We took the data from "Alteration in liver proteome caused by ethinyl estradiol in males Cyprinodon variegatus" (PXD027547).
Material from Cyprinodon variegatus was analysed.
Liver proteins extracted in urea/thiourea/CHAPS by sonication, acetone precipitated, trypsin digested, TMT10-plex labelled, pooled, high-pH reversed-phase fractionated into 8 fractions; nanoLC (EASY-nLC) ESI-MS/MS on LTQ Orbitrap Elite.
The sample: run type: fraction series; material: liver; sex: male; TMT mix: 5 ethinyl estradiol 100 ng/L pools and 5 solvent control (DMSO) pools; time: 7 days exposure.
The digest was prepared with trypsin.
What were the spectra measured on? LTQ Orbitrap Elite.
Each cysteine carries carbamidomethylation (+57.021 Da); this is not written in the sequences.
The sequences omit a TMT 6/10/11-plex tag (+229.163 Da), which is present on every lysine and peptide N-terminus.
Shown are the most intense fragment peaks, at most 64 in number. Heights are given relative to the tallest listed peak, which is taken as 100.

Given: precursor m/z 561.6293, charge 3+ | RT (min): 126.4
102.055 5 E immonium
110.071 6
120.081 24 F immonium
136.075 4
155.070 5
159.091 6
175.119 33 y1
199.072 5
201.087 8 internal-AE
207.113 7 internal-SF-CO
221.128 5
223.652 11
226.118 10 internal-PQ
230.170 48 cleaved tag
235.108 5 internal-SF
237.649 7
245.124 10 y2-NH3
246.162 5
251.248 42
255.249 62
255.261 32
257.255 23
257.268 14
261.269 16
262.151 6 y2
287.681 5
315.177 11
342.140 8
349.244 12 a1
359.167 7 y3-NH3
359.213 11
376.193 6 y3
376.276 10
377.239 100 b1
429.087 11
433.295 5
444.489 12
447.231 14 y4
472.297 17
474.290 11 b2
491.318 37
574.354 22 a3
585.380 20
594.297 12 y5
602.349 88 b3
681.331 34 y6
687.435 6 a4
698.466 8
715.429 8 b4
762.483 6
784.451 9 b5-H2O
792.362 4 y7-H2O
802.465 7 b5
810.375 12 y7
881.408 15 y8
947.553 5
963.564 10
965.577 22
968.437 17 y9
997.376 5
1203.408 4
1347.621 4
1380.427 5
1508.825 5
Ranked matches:
#1 FPQLSAESFANSR 99%
Formula: C72[13C]4H116N19[15N]O23 | Calculated mass: 1681.8627 Da | Matched intensity: 54% | Cleavages seen: 12 of 12 | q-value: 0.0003 | Measured neutral mass: 1681.866 Da